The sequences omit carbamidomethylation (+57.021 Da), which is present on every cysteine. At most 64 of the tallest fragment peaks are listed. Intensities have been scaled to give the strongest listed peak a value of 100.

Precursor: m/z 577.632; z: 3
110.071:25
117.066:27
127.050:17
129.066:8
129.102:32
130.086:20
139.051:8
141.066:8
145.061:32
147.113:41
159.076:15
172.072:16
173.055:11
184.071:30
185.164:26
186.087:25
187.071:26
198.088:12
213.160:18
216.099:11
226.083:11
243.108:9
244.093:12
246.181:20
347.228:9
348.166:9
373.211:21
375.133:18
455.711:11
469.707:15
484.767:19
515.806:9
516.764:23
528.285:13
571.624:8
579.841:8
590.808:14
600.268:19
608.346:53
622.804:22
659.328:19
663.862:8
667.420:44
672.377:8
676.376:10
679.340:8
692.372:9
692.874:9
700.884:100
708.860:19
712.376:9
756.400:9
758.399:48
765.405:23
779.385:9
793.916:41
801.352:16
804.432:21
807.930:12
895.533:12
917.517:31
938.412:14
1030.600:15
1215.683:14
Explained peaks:
147.11	y1 +K
373.21	y3 +PE
676.38	y5 +RF
804.43	y6 +Q
917.52	y7 +L
1030.60	y8 +I
515.81	y8++
1215.68	y10 +GQ
608.35	y10++
672.38	y11++ +Q
700.88	y12++ +G
765.41	y13++ +E
793.92	y14++ +G
145.06	b2 +GS
129.10	y1-H2O
130.09	y1-NH3
663.86	y11-NH3++
692.37	y12-NH3++
756.40	y13-H2O++
127.05	b2-H2O
184.07	b3-H2O
117.07	a2
571.62	p-H2O+++
159.08	internal GE-CO
186.09	internal GQ
187.07	internal GE
226.08	internal GEG-H2O
243.11	internal GQG
244.09	internal GEG
692.87	y12-NH3++ isotope
Shortlist:
  GSGEGQGQILQRFPEK (0.99)
PTMs: none
Chemical formula: C74H119N23O25
Cleavages seen: 11 of 15
Measured neutral mass: 1729.874 Da

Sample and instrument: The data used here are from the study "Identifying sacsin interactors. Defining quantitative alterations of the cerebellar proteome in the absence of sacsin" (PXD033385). The study's record names Homo sapiens and Mus musculus. Sample details: strain: C57BL/6; material: cerebellum; genotype: wild type; extract: whole tissue lysate (8 M urea); method: Orbitrap Exploris 480. Proteolytic enzyme: trypsin. Tandem mass spectra were obtained by HCD.